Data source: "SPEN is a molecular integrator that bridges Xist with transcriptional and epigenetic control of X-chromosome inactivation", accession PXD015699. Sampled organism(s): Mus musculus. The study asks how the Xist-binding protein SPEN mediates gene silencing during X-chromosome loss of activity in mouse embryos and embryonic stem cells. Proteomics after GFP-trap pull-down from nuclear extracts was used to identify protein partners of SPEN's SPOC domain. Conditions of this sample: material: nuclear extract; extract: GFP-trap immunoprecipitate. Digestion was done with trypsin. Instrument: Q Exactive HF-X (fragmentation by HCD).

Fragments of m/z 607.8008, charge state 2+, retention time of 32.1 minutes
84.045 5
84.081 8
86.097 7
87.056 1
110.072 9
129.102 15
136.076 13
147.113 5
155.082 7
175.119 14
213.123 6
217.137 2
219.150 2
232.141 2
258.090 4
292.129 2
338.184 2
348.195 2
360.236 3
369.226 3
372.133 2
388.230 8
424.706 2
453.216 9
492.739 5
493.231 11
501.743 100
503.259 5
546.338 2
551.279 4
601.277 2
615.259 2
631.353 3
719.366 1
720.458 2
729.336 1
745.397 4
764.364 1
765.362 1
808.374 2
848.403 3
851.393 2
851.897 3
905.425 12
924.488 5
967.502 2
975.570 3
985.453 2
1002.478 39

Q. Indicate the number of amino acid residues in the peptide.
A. Its length is 11 residues.

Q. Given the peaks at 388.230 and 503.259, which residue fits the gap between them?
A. A residue mass of 115.027, that of aspartate (D), matches the observed gap of 115.029.

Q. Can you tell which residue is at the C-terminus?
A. R, arginine.

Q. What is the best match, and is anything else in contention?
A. [+42.0106]-AVPGCNKDNVR (99%)

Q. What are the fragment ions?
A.
y(1)	175.12
y(3)	388.23
y(4)	503.26
y(5)	631.35
y(6)	745.40
y(7)	848.40
y(7)²⁺	424.71
y(8)	905.43
y(8)²⁺	453.22
y(9)	1002.48
y(9)²⁺	501.74
y(10)²⁺	551.28
b(2)	213.12
y(9)-NH3	985.45
y(9)-H2O²⁺	492.74
y(9)-NH3²⁺	493.23
int. PG	155.08
int. PGC	258.09
int. PGCN	372.13
int. PGCNKD	615.26
K-NH3 immonium	84.08
N immonium	87.06